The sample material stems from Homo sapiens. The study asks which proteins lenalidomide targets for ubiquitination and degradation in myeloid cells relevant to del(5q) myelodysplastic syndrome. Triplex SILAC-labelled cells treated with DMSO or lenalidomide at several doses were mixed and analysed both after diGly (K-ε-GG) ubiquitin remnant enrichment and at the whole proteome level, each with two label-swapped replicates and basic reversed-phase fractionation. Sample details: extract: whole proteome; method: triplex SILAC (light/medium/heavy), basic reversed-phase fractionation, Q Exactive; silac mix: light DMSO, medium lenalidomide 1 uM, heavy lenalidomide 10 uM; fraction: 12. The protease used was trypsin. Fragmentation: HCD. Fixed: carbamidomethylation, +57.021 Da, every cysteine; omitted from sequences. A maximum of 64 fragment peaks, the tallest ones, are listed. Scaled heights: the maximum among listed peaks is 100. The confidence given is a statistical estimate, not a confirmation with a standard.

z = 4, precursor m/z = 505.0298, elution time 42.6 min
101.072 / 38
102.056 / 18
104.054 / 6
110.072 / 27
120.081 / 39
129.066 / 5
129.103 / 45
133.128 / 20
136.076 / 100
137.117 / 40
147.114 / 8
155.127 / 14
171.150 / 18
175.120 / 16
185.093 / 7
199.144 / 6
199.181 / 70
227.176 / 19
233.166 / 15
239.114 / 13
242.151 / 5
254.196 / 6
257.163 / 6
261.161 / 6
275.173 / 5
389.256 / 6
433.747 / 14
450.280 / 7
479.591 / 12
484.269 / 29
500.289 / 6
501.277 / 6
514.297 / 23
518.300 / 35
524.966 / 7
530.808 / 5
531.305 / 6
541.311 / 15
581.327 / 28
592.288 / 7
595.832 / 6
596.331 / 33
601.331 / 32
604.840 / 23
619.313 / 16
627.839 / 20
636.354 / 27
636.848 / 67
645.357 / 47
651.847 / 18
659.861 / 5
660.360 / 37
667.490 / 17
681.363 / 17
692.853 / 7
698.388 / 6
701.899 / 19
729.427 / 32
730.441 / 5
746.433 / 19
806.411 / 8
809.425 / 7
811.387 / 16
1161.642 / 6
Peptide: KFLEYQQLTHKSPIER
Certainty: 99%
Mods: none
Formula: C92H145N25O26
Theoretical neutral mass: 2016.0793 Da
Intensity explained: 44%
Cleavages seen: 10 of 15
Protein match: WD repeat- and FYVE domain-containing protein 4 (WDFY4, Q6ZS81)
Position in protein: 50-65
Observed mass: 2016.090 Da
Order taken from the database: K1-L3, Q7-L8, P13-E15
Explained peaks:
  101.072 Q immonium
  102.056 E immonium
  110.072 H immonium
  120.081 F immonium
  136.076 Y immonium
  175.120 y1
  389.256 b3
  433.747 y7^2
  484.269 y8^2
  500.289 b4-18
  501.277 b4-17
  514.297 y4
  518.300 b4
  595.832 y10-18^2
  596.331 y10-17^2
  601.331 y5
  604.840 y10^2
  659.861 y11-18^2
  660.360 y11-17^2
  681.363 b5
  729.427 y6
  806.411 y13-17^2
  809.425 b6